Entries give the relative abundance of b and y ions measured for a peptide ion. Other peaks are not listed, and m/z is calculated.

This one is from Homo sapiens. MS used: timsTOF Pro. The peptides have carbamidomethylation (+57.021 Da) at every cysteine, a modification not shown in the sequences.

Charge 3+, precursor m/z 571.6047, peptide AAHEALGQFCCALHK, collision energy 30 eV
280.140:0.28 <b3>;
284.172:0.70 <y2>;
314.665:0.51 <y5^2+>;
325.666:0.25 <b7^2+>;
389.696:0.30 <b8^2+>;
394.681:0.38 <y6^2+>;
397.256:0.29 <y3>;
409.183:0.89 <b4>;
463.230:0.32 <b9^2+>;
468.215:0.31 <y7^2+>;
468.293:0.22 <y4>;
480.220:0.73 <b5>;
532.244:0.39 <y8^2+>;
593.304:1.00 <b6>;
628.324:0.75 <y5>;
650.326:0.37 <b7>;
717.337:0.29 <y12^2+>;
778.384:0.41 <b8>;
785.866:0.15 <y13^2+>;
788.354:0.46 <y6>;
821.385:0.26 <y14^2+>;
925.453:0.13 <b9>;
935.423:0.32 <y7>;
1085.483:0.06 <b10>;
1120.503:0.12 <y9>;
1429.635:0.06 <b13>

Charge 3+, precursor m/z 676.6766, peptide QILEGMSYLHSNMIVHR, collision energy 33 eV
242.150:0.64 <b2>;
312.178:0.80 <y2>;
411.246:0.48 <y3>;
497.256:0.72 <y8^2+>;
524.330:1.00 <y4>;
553.798:0.32 <y9^2+>;
635.330:0.30 <y10^2+>;
655.371:0.51 <y5>;
678.846:0.47 <y11^2+>;
769.414:0.27 <y6>;
856.446:0.23 <y7>;
993.505:0.12 <y8>;
1106.589:0.12 <y9>

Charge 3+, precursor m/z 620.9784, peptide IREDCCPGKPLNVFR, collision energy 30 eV
373.221:0.30 <y6^2+>;
399.235:0.10 <b3>;
437.269:0.25 <y7^2+>;
494.702:0.14 <b8^2+>;
514.262:0.12 <b4>;
514.306:0.12 <y9^2+>;
535.299:0.11 <y4>;
558.750:0.25 <b9^2+>;
648.383:0.12 <y5>;
674.293:0.29 <b5>;
674.337:0.27 <y11^2+>;
720.840:0.34 <b12^2+>;
731.850:0.13 <y12^2+>;
745.436:1.00 <y6>;
770.374:0.29 <b13^2+>;
796.371:0.20 <y13^2+>;
834.323:0.08 <b6>;
873.531:0.10 <y7>;
930.552:0.08 <y8>;
988.398:0.04 <b8>;
1027.605:0.04 <y9>;
1116.492:0.10 <b9>

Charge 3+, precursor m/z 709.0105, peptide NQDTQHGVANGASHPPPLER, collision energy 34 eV
354.706:0.46 <y6^2+>;
358.136:0.26 <b3>;
459.183:0.65 <b4>;
466.751:0.79 <y8^2+>;
514.298:0.66 <y4>;
587.242:0.32 <b5>;
587.802:0.57 <y11^2+>;
611.351:0.22 <y5>;
708.404:0.11 <y6>;
709.314:0.53 <b14^2+>;
724.301:0.48 <b6>;
845.463:0.15 <y7>;
880.391:0.41 <b8>;
941.961:1.00 <y18^2+>;
975.956:0.12 <b19^2+>;
1193.529:0.11 <b12>

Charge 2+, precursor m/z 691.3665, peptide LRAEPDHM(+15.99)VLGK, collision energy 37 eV
317.218:0.64 <y3>;
416.287:1.00 <y4>;
563.322:0.18 <y5>;
682.352:0.74 <b6>;
912.461:0.16 <y8>;
966.446:0.76 <b8>;
1065.515:0.36 <b9>;
1235.620:0.15 <b11>

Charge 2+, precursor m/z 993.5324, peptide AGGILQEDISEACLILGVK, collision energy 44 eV
299.171:1.00 <b4>;
303.203:0.11 <y3>;
412.255:0.27 <b5>;
416.287:0.48 <y4>;
529.371:0.31 <y5>;
540.314:0.67 <b6>;
642.455:0.27 <y6>;
669.357:0.46 <b7>;
784.384:0.24 <b8>;
802.486:0.27 <y7>;
873.523:0.13 <y8>;
897.468:0.77 <b9>;
984.500:0.12 <b10>;
1002.565:0.35 <y9>;
1089.597:0.23 <y10>;
1113.542:0.44 <b11>;
1202.681:0.25 <y11>;
1317.708:0.53 <y12>

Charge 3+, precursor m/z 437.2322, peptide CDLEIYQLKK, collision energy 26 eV
275.208:0.22 <y2>;
276.065:0.40 <b2>;
340.211:0.07 <y5^2+>;
388.292:0.17 <y3>;
389.149:0.40 <b3>;
396.753:0.49 <y6^2+>;
516.350:0.18 <y4>;
518.192:0.45 <b4>;
575.329:0.25 <y9^2+>;
631.276:0.23 <b5>;
679.414:1.00 <y5>;
792.498:0.24 <y6>;
921.540:0.24 <y7>

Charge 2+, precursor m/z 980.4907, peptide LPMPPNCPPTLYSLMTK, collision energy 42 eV
248.160:1.00 <y2>;
342.185:0.46 <b3>;
379.201:0.59 <y3>;
439.237:0.35 <b4>;
492.285:0.72 <y4>;
579.317:0.65 <y5>;
650.333:0.13 <b6>;
742.380:0.29 <y6>;
810.364:0.65 <b7>;
855.464:0.49 <y7>;
956.512:0.36 <y8>;
1053.565:0.14 <y9>;
1150.618:0.35 <y10>;
1218.601:0.28 <b11>;
1381.664:0.49 <b12>;
1618.797:0.44 <y14>

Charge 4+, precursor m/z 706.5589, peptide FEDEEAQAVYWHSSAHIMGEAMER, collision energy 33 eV
277.118:1.00 <b2>;
392.145:0.20 <b3>;
435.202:0.15 <y3>;
506.239:0.29 <y4>;
521.188:0.32 <b4>;
537.247:0.15 <y9^2+>;
635.282:0.20 <y5>;
650.230:0.05 <b5>;
659.798:0.44 <y12^2+>;
692.303:0.31 <y6>;
721.268:0.10 <b6>;
728.327:0.15 <y13^2+>;
821.367:0.21 <y14^2+>;
823.344:0.34 <y7>;
875.871:0.29 <b15^2+>;
902.898:0.12 <y15^2+>;
920.363:0.05 <b8>;
936.428:0.12 <y8>;
952.433:0.42 <y16^2+>;
987.951:0.10 <y17^2+>;
1019.432:0.06 <b9>;
1051.980:0.24 <y18^2+>;
1073.487:0.26 <y9>;
1087.499:0.14 <y19^2+>;
1144.524:0.28 <y10>;
1182.495:0.05 <b10>